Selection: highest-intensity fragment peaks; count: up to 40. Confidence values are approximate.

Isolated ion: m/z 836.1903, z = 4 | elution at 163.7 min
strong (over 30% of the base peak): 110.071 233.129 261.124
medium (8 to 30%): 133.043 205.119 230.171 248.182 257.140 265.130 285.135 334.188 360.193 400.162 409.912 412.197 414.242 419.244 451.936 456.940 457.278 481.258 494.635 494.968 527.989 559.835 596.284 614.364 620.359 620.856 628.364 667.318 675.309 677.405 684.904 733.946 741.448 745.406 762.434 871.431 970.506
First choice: (tmt)-TTQANK(tmt)H(ox)IIVAC(cam)EGNPYVPVHFDASV
ID confidence: outside chance, 35%
Observed mass: 3340.732 Da
Matched peaks: 205.119: y2, 675.309: y6, 871.431: y8, 970.506: y9, 745.406: b5, 628.364: b7++, 419.244: b7+++, 684.904: b8++, 456.940: b8+++, 741.448: b9++, 494.635: b9+++, 334.188: int. PVH, 360.193: int. PYV, 400.162: int. HFD, 481.258: int. PVHF, 596.284: int. PVHFD, 667.318: int. PVHFDA, 110.071: imm H, 133.043: imm C(cam), 230.171: cleaved tag, 457.278: b8+++ isotope, 494.968: b9+++ isotope

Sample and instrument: The material is from Mus musculus. The study asks how a stem-loop in the 5' UTR of mouse Hoxa9 mRNA recruits ribosomes through rRNA expansion segment ES9S. RNA-protein complexes were pulled down with 4xS1m-aptamer fusion RNAs (Hoxa9 elements P3 and P4 in C3H/10T1/2 cell lysate; Hoxa9 IRES180 and an unrelated viral IRES in E11.5 embryo lysate) against an aptamer-only control, and quantified by TMT 6plex. Recorded for this sample: strain: C3H/10T1/2; material: cell lysate; extract: 4xS1m aptamer RNA pulldown, RNase A eluate. Proteins were proteolysed with trypsin. Mass spectrometer LTQ Orbitrap Elite, fragmentation HCD.